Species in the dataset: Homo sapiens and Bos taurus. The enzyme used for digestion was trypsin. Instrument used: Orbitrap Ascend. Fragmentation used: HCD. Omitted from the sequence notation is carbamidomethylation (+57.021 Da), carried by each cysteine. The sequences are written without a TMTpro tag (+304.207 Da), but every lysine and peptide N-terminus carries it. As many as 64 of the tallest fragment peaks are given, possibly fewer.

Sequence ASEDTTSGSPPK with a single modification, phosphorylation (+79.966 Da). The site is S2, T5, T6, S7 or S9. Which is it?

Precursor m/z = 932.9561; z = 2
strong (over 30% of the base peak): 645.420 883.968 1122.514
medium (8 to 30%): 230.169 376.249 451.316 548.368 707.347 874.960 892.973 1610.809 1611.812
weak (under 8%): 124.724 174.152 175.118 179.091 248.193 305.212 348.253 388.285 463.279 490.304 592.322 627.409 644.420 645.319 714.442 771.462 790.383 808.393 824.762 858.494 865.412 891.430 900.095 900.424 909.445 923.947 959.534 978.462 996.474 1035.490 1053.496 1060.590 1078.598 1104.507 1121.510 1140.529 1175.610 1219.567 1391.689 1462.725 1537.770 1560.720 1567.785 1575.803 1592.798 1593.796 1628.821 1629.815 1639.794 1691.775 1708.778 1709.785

S9 carries the modification: ASEDTTSGS(+79.97)PPK. Ion(s) b7 at 996.474 and b8 at 1053.496: match for S9, no match for S7. Checked against b6 at 909.445, b7 at 996.474 and b8 at 1053.496: S9 fits, no fit for T6. Ion(s) b5 at 808.393, b6 at 909.445 and b7 at 996.474: match for S9, no match for T5.

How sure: 0.99
Explained peaks: {"305.212": "whole tag", "348.253": "a1", "376.249": "b1", "451.316": "y1", "463.279": "b2", "548.368": "y2", "592.322": "b3", "627.409": "y3-H2O", "645.420": "y3", "707.347": "b4", "714.442": "y4-H3PO4", "771.462": "y5-H3PO4", "790.383": "b5-H2O", "808.393": "b5", "858.494": "y6-H3PO4", "883.968": "p-H3PO4++", "891.430": "b6-H2O", "909.445": "b6", "923.947": "p-H2O++", "959.534": "y7-H3PO4", "978.462": "b7-H2O", "996.474": "b7", "1035.490": "b8-H2O", "1053.496": "b8", "1060.590": "y8-H3PO4", "1122.514": "b9-H3PO4", "1175.610": "y9-H3PO4", "1219.567": "b10-H3PO4", "1391.689": "y11-H3PO4"}